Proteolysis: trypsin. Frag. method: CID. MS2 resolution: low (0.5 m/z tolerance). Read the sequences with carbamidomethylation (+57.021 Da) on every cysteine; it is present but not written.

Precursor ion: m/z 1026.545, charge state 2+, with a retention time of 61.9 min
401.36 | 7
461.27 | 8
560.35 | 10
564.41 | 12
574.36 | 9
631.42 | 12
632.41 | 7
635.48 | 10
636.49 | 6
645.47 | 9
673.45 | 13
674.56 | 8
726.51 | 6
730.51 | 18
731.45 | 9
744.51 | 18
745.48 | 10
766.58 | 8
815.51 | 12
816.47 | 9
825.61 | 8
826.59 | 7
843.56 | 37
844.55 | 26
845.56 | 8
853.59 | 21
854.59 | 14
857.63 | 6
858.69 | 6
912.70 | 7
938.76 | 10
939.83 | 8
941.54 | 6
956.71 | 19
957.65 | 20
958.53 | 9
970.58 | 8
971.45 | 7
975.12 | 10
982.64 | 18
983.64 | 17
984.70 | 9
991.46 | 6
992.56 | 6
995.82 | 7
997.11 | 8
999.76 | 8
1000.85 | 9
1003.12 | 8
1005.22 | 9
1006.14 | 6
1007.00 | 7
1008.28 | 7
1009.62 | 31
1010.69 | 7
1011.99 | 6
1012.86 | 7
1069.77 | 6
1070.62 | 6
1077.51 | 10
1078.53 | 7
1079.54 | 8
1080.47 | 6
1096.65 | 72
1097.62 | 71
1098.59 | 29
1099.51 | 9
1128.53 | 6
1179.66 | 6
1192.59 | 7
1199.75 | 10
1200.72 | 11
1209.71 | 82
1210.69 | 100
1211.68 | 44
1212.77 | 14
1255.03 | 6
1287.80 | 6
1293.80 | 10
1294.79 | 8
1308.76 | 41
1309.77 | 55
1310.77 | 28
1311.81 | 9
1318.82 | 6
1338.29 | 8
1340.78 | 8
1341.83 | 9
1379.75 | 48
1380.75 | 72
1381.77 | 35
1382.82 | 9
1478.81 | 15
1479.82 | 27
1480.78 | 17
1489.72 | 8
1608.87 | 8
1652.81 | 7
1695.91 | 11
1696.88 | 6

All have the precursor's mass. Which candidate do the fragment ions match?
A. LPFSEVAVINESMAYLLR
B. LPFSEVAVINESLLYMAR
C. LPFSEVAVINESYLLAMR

Final answer: A, LPFSEVAVINESMAYLLR. Ion types: b and y; matched: 18 for A, 15 for B and 15 for C.

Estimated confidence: 99%
Matched peaks: 401.36 [y3] | 564.41 [y4] | 574.36 [b5] | 635.48 [y5] | 645.47 [a6] | 673.45 [b6] | 726.51 [b7-H2O] | 744.51 [b7] | 745.48 [b7 isotope] | 766.58 [y6] | 815.51 [a8] | 825.61 [b8-H2O] | 843.56 [b8] | 853.59 [y7] | 854.59 [y7 isotope] | 956.71 [b9] | 982.64 [y8] | 1070.62 [b10] | 1079.54 [y9-NH3] | 1080.47 [y9-NH3 isotope] | 1096.65 [y9] | 1199.75 [b11] | 1209.71 [y10] | 1308.76 [y11] | 1379.75 [y12] | 1478.81 [y13]